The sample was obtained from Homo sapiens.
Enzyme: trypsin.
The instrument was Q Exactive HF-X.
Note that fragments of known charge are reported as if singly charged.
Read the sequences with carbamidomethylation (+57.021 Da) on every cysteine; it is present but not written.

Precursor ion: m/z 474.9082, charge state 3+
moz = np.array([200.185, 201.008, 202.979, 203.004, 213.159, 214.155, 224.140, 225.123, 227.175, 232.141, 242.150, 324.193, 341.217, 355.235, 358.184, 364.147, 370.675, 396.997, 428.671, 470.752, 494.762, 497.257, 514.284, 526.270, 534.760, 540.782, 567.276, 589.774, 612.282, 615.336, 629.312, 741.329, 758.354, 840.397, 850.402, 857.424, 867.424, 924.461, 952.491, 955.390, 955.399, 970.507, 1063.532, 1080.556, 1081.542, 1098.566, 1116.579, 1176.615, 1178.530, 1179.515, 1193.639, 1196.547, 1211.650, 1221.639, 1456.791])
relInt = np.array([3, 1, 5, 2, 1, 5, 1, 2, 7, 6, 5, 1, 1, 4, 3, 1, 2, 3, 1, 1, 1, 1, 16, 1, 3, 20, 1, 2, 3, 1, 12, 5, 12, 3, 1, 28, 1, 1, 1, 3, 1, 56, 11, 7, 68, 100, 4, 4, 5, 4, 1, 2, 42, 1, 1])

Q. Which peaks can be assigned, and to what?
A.
* 232.14 = y2
* 364.15 = y6 2+
* 428.67 = y7 2+
* 955.40 = y8
* 1196.55 = y10
* 227.18 = b2
* 355.24 = b3
* 358.18 = y4-H3PO4
* 514.28 = y5-H3PO4
* 629.31 = y6-H3PO4
* 758.35 = y7-H3PO4
* 857.42 = y8-H3PO4
* 970.51 = y9-H3PO4
* 1098.57 = y10-H3PO4
* 1178.53 = y10-H2O
* 1179.52 = y10-NH3
* 589.77 = y10-H2O 2+
* 1211.65 = y11-H3PO4
* 213.16 = internal LV
* 214.16 = internal LQ-CO
* 242.15 = internal LQ
* 341.22 = internal QLV

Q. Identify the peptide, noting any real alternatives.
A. {"LLQLVEDRGS[+79.9663]GR": "almost certain, 99%"}